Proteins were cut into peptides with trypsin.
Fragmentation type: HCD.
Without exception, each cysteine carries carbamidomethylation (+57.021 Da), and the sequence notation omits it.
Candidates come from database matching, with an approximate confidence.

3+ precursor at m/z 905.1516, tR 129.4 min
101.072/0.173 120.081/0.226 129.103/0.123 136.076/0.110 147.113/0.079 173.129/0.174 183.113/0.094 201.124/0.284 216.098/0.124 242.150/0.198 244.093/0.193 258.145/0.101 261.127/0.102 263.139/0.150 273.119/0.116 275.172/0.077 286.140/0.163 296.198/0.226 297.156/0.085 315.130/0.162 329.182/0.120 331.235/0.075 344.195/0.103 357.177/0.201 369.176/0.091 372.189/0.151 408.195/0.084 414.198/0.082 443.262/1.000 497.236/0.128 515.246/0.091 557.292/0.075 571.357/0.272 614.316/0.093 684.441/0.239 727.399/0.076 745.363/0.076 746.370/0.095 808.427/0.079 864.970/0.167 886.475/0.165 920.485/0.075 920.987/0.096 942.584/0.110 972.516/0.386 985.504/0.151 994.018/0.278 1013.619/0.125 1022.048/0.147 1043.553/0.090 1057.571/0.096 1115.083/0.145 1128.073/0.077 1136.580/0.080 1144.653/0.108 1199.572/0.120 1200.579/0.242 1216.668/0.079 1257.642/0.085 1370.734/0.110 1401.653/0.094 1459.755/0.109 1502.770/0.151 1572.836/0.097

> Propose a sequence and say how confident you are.
LSLQDAVSQGVIDQDMATR[Deamidated]LKPAQK
Probability correct: 90%
Runners-up: LSLQDAVSQGVIDQ[Deamidated]DMATRLKPAQK 5%
These differ only in where the modification sits.

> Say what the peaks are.
| m/z | ion |
|---|---|
| 147.113 | y1 |
| 275.172 | y2 |
| 443.262 | y4 |
| 571.357 | y5 |
| 684.441 | y6 |
| 1013.619 | y9 |
| 1144.653 | y10 |
| 1502.770 | y13 |
| 808.427 | y14(2+) |
| 886.475 | y16(2+) |
| 994.018 | y18(2+) |
| 1043.553 | y19(2+) |
| 1136.580 | y21(2+) |
| 201.124 | b2 |
| 557.292 | b5 |
| 727.399 | b7 |
| 129.103 | y1-18 |
| 258.145 | y2-17 |
| 329.182 | y3-17 |
| 985.504 | y18-17(2+) |
| 1128.073 | y21-17(2+) |
| 183.113 | b2-18 |
| 296.198 | b3-18 |
| 173.129 | a2 |
| 216.098 | int SQ |
| 242.150 | int LQ |
| 244.093 | int QD |
| 273.119 | int SQG |
| 286.140 | int DAV |
| 297.156 | int PAQ |
| 315.130 | int QDA |
| 357.177 | int LQD |
| 372.189 | int VSQG |
| 414.198 | int QDAV |
| 101.072 | immonium Q |

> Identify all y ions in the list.
y1, y2, y4, y5, y6, y9, y10, y13, y14, y16, y18, y19 and y21.

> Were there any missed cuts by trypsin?
Missed cleavages: none.